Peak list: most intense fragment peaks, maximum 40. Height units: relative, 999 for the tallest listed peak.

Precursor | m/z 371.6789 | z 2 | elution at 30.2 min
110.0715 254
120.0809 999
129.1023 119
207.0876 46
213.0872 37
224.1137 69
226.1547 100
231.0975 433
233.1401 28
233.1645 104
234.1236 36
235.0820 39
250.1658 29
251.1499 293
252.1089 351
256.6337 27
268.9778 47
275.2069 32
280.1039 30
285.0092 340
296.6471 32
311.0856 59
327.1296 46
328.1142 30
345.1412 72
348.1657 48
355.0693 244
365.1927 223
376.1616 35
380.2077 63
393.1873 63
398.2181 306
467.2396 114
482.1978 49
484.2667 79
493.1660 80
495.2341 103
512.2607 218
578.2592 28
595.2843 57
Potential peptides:
* FLHNPD (prob. 0.95)
Elemental formula: C34H47N9O10 | Calculated monoisotopic mass: 741.3446 Da | Precursor error: -1.8 ppm | Backbone bonds with an ion: 4 of 5 | Protein match: Methanethiol oxidase (SELENBP1, Q13228) | Taxon: Homo sapiens | Order taken from the database: P5-D6
Peak annotations:
110.0715 254 imm(H)
120.0809 999 imm(F)
129.1023 119 ?
207.0876 46 ?
213.0872 37 y2-18
224.1137 69 HN-28 internal
226.1547 100 ?
231.0975 433 y2
233.1401 28 ?
233.1645 104 a2
234.1236 36 ?
235.0820 39 ?
250.1658 29 ?
251.1499 293 LH internal
252.1089 351 HN internal
256.6337 27 b4^2
268.9778 47 ?
275.2069 32 ?
280.1039 30 ?
285.0092 340 ?
296.6471 32 b5-17^2
311.0856 59 ?
327.1296 46 y3-18
328.1142 30 y3-17
345.1412 72 y3
348.1657 48 ?
355.0693 244 ?
365.1927 223 LHN internal
376.1616 35 ?
380.2077 63 b3-18
393.1873 63 ?
398.2181 306 b3
467.2396 114 ?
482.1978 49 y4
484.2667 79 a4
493.1660 80 ?
495.2341 103 b4-17
512.2607 218 b4
578.2592 28 y5-17
595.2843 57 y5

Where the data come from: The biological source of the sample is Homo sapiens. Ions fragmented via HCD.